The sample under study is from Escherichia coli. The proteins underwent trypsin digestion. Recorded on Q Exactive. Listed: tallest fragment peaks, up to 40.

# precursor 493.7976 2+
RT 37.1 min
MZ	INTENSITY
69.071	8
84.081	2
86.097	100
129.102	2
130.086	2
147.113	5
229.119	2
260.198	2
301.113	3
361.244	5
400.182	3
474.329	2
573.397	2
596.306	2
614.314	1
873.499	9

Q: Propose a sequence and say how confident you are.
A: (+42.01)-TQQITLIK - 99%

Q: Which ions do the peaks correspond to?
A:
147.113 y1
260.198 y2
474.329 y4
400.182 b3
614.314 b5
129.102 y1-H2O
130.086 y1-NH3
596.306 b5-H2O
84.081 immonium K-NH3
86.097 immonium L/I